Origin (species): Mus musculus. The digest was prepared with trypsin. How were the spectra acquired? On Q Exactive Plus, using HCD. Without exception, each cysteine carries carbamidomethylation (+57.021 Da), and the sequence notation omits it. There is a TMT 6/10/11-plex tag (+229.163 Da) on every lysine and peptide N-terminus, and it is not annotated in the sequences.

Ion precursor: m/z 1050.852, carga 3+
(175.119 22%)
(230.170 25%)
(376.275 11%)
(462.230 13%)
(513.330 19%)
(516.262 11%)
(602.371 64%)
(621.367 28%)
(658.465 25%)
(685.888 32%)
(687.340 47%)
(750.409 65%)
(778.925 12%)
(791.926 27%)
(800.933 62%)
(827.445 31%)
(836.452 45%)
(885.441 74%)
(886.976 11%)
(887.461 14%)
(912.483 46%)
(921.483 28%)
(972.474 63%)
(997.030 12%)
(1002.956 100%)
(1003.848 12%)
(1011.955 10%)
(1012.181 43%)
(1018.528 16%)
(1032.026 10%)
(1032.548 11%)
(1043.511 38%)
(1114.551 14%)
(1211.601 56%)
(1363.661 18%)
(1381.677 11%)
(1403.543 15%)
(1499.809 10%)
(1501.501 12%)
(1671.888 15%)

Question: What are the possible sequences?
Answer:
1) AKPAAQSEEETATS[+79.9663]PAASPTPQSAER (98%)

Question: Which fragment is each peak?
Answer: 175.119 is y1, 230.170 is tag ion, 462.230 is y4, 513.330 is b6^2, 621.367 is b8^2, 658.465 is b2, 685.888 is b9^2, 687.340 is y6, 750.409 is b10^2, 791.926 is b11-H2O^2, 800.933 is b11^2, 827.445 is b12-H2O^2, 836.452 is b12^2, 885.441 is y8, 886.976 is b13^2, 921.483 is b14-H3PO4^2, 972.474 is y9, 1043.511 is y10, 1114.551 is y11, 1211.601 is y12, 1381.677 is y14-H3PO4, 1499.809 is b10, 1671.888 is b12

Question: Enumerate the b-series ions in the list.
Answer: b2, b6, b8, b9, b10, b11, b12 and b13.